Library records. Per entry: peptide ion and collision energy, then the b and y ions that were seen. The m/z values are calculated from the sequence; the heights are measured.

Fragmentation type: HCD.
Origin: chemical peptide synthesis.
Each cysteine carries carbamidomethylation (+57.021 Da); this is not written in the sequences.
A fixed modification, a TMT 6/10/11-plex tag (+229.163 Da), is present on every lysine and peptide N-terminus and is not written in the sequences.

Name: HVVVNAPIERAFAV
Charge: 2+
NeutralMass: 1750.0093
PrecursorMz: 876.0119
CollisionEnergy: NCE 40
peaks:
  118.086: 1  # y1
  189.123: 2  # y2
  367.229: 100  # b1
  466.298: 58  # b2
  473.787: 6  # b7++
  563.330: 22  # y5
  565.366: 34  # b3
  664.434: 9  # b4
  672.901: 6  # b10++
  778.477: 20  # b5
  849.514: 19  # b6
  902.509: 14  # y8
  973.547: 10  # y9
  1087.589: 15  # y10
  1186.658: 25  # y11
  1285.726: 31  # y12
  1384.795: 19  # y13

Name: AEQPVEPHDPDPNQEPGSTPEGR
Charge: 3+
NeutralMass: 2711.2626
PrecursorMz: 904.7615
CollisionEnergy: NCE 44
peaks:
  175.119: 10  # y1
  181.095: 1  # y3++
  232.140: 19  # y2
  301.207: 22  # b1
  430.250: 50  # b2
  458.236: 14  # y4
  558.308: 100  # b3
  646.315: 2  # y6
  655.361: 17  # b4
  703.337: 2  # y7
  754.430: 22  # b5
  800.390: 35  # y8
  883.472: 27  # b6
  929.432: 3  # y9
  1057.491: 2  # y10
  1171.534: 2  # y11
  1268.587: 24  # y12
  1269.583: 11  # b22++
  1480.666: 3  # y14

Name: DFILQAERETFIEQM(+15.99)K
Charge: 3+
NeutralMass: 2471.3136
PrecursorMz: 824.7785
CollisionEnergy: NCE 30
peaks:
  345.197: 100  # b1
  376.276: 50  # y1
  651.370: 50  # y3
  790.420: 50  # b11++
  846.962: 50  # b12++
  911.483: 100  # b13++

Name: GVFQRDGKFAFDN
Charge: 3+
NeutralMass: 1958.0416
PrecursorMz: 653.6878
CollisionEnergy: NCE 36
peaks:
  133.061: 10  # y1
  248.088: 20  # y2
  287.192: 20  # b1
  386.260: 70  # b2
  395.156: 10  # y3
  409.248: 30  # b5++
  466.761: 100  # b6++
  533.328: 70  # b3
  661.387: 30  # b4
  836.936: 70  # y12++
  932.515: 10  # b6
  1027.541: 20  # y7

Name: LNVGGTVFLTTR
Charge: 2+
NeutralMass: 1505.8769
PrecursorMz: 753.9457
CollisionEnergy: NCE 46
peaks:
  175.119: 86  # y1
  276.167: 21  # y2
  343.254: 72  # b1
  377.214: 14  # y3
  457.297: 100  # b2
  490.298: 10  # y4
  556.366: 31  # b3
  613.387: 24  # b4
  637.367: 11  # y5
  670.409: 44  # b5
  736.435: 8  # y6
  771.456: 81  # b6
  837.483: 2  # y7
  870.525: 32  # b7
  894.504: 4  # y8
  951.526: 15  # y9
  1017.593: 10  # b8
  1050.594: 5  # y10
  1164.637: 8  # y11

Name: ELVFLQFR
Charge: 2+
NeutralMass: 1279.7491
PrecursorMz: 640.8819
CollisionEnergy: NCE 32
peaks:
  175.119: 100  # y1
  322.187: 5  # y2
  359.213: 43  # b1
  450.246: 6  # y3
  472.297: 30  # b2
  563.330: 7  # y4
  571.365: 52  # b3
  710.398: 22  # y5
  718.434: 71  # b4
  809.467: 25  # y6
  831.518: 51  # b5
  922.551: 48  # y7
  959.576: 47  # b6

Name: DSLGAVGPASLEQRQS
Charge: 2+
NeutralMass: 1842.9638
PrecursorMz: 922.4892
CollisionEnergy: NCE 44
peaks:
  106.050: 3  # y1
  234.108: 5  # y2
  345.197: 97  # b1
  390.210: 11  # y3
  432.229: 81  # b2
  518.268: 37  # y4
  545.313: 36  # b3
  602.335: 100  # b4
  647.311: 5  # y5
  673.372: 93  # b5
  760.395: 5  # y6
  772.440: 35  # b6
  829.462: 36  # b7
  847.427: 4  # y7
  997.552: 5  # b9
  1015.517: 6  # y9
  1072.538: 13  # y10
  1084.584: 6  # b10
  1171.607: 5  # y11
  1242.644: 2  # y12
  1299.665: 6  # y13
  1412.749: 4  # y14
  1499.781: 9  # y15

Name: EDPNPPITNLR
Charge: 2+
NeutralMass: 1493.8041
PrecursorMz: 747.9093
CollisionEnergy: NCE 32
peaks:
  175.119: 13  # y1
  288.203: 3  # y2
  359.213: 15  # b1
  402.246: 7  # y3
  405.745: 2  # y7++
  474.240: 100  # b2
  503.294: 3  # y4
  571.292: 2  # b3
  685.335: 27  # b4
  713.430: 3  # y6
  782.388: 2  # b5
  810.483: 18  # y7
  924.526: 2  # y8
  992.525: 3  # b7
  1021.579: 92  # y9
  1093.573: 2  # b8
  1136.606: 5  # y10
  1207.616: 2  # b9

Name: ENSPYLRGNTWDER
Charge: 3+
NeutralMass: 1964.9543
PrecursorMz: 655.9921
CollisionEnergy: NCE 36
peaks:
  175.119: 57  # y1
  304.162: 100  # y2
  359.213: 14  # b1
  419.188: 2  # y3
  473.256: 6  # b2
  545.298: 6  # b7++
  560.288: 22  # b3
  605.268: 2  # y4
  630.830: 2  # b9++
  657.341: 18  # b4
  681.354: 6  # b10++
  703.844: 2  # y11++
  706.315: 2  # y5
  747.360: 2  # y12++
  774.394: 6  # b11++
  804.382: 4  # y13++
  820.404: 20  # b5
  831.907: 80  # b12++
  877.380: 14  # y7
  896.429: 14  # b13++
  933.488: 4  # b6

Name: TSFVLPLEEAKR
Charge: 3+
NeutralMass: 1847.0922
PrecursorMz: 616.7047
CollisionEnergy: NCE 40
peaks:
  175.119: 33  # y1
  266.692: 2  # y2++
  302.211: 21  # y3++
  331.218: 16  # b1
  366.732: 28  # y4++
  418.250: 25  # b2
  431.253: 4  # y5++
  487.795: 1  # y6++
  532.377: 3  # y2
  536.322: 42  # y7++
  565.318: 83  # b3
  592.864: 16  # y8++
  603.414: 10  # y3
  642.398: 7  # y9++
  664.387: 100  # b4
  715.932: 6  # y10++
  732.457: 11  # y4
  759.448: 16  # y11++
  777.471: 63  # b5
  837.498: 11  # b11++
  861.499: 12  # y5
  874.524: 2  # b6
  974.583: 10  # y6
  987.608: 4  # b7
  1071.636: 95  # y7
  1116.650: 4  # b8
  1184.720: 23  # y8
  1245.693: 2  # b9
  1283.788: 7  # y9
  1316.730: 1  # b10
  1430.857: 2  # y10
  1517.889: 4  # y11

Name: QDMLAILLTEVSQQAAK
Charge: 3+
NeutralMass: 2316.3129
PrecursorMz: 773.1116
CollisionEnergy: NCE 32
peaks:
  376.276: 49  # y1
  387.737: 2  # y5++
  447.313: 88  # y2
  473.256: 2  # b2
  518.350: 88  # y3
  604.296: 5  # b3
  646.409: 56  # y4
  717.380: 13  # b4
  774.467: 25  # y5
  788.417: 54  # b5
  861.499: 68  # y6
  901.501: 100  # b6
  960.568: 22  # y7
  1014.586: 51  # b7
  1089.610: 9  # y8
  1127.670: 27  # b8
  1190.658: 12  # y9
  1228.717: 6  # b9
  1303.742: 5  # y10
  1357.760: 10  # b10
  1456.828: 8  # b11
  1543.860: 3  # b12

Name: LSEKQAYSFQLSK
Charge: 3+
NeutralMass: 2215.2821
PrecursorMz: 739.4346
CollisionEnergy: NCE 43
peaks:
  343.254: 59  # b1
  376.276: 74  # y1
  430.286: 28  # b2
  458.797: 24  # b4++
  463.308: 100  # y2
  522.826: 64  # b5++
  558.345: 50  # b6++
  559.329: 36  # b3
  576.392: 47  # y3
  639.877: 30  # b7++
  683.393: 30  # b8++
  704.450: 19  # y4
  756.927: 8  # b9++
  820.956: 11  # b10++
  829.488: 2  # y10++
  851.519: 13  # y5
  877.498: 2  # b11++
  916.587: 6  # b4
  937.525: 4  # y12++
  938.551: 15  # y6
  1044.645: 8  # b5
  1101.614: 8  # y7
  1115.682: 5  # b6
  1172.651: 5  # y8
  1278.746: 3  # b7
  1300.710: 2  # y9

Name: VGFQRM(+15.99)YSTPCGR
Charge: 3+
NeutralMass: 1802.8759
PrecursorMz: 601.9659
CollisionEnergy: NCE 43
peaks:
  175.119: 57  # y1
  232.140: 21  # y2
  245.116: 8  # y4++
  329.239: 36  # b1
  386.260: 63  # b2
  392.171: 12  # y3
  409.248: 35  # b5++
  489.224: 100  # y4
  533.328: 68  # b3
  564.297: 3  # b7++
  590.271: 26  # y5
  607.813: 4  # b8++
  658.337: 3  # b9++
  661.387: 32  # b4
  677.304: 42  # y6
  840.367: 30  # y7

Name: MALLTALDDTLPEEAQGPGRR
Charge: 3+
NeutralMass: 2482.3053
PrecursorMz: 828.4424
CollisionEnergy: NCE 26
peaks:
  175.119: 8  # y1
  371.209: 20  # y7++
  432.248: 5  # b2
  435.731: 17  # y8++
  545.332: 6  # b3
  548.778: 14  # y10++
  655.844: 100  # y12++
  658.416: 10  # b4
  713.358: 84  # y13++
  759.464: 10  # b5
  770.871: 4  # y14++
  830.501: 13  # b6
  913.456: 13  # y17++
  943.585: 10  # b7
  969.998: 13  # y18++
  1026.540: 7  # y19++
  1058.612: 40  # b8
  1062.058: 21  # y20++
  1096.549: 13  # y10
  1155.104: 17  # b20++
  1173.639: 42  # b9
  1274.686: 8  # b10
  1387.770: 10  # b11